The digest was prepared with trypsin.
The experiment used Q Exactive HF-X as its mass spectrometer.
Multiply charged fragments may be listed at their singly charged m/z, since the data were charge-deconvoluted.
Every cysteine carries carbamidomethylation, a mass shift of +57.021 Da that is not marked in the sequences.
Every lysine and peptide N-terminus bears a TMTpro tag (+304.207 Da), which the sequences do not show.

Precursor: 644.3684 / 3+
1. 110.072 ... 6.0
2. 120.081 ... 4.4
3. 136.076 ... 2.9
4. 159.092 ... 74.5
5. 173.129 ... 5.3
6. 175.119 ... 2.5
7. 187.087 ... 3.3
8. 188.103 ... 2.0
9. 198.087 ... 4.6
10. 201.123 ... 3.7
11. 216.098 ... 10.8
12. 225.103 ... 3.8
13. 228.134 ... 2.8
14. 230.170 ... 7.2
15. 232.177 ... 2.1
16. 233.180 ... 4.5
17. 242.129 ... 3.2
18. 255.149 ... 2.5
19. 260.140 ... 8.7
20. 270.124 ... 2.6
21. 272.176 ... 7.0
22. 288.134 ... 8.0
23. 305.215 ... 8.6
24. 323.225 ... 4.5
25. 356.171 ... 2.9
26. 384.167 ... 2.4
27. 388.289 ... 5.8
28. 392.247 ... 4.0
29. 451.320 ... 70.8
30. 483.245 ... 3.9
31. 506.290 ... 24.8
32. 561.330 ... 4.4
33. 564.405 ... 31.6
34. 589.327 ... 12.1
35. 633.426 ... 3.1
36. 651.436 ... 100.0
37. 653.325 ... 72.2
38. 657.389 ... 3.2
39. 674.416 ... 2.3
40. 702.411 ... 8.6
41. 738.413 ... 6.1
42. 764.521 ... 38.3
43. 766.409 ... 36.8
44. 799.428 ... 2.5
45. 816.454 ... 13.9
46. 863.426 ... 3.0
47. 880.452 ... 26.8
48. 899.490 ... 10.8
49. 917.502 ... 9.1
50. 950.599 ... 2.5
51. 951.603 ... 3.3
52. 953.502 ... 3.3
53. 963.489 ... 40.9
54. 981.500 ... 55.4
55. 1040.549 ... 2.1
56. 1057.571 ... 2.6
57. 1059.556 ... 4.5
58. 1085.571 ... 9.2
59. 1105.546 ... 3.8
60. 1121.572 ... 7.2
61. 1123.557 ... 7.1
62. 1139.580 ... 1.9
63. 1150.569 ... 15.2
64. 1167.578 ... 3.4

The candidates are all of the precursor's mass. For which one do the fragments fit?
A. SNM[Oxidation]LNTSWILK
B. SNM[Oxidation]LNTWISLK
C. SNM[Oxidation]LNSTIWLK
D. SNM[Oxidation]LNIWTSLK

B (SNM[Oxidation]LNTWISLK). Totals of matched b and y ions: 9 for A, 12 for B, 7 for C and 8 for D.

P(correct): 99%
Peak annotations: y1 = 451.32, y2 = 564.41, y3 = 651.44, y4 = 764.52, y5 = 950.60, b1 = 392.25, b2 = 506.29, b3 = 653.33, b4 = 766.41, b5 = 880.45, b6 = 981.50, b7 = 1167.58, y3-H2O = 633.43, b3-CH4SO = 589.33, b4-CH4SO = 702.41, b5-CH4SO = 816.45, b5-NH3 = 863.43, b6-CH4SO = 917.50, b6-H2O = 963.49, a4 = 738.41, a6 = 953.50, a7 = 1139.58, int. IS-CO = 173.13, int. NT-CO = 188.10, int. NT-H2O = 198.09, int. IS = 201.12, int. NT = 216.10, int. LN = 228.13, int. TW-CO = 260.14, int. TW-H2O = 270.12, int. TW = 288.13, imm. W = 159.09, tag ion = 305.22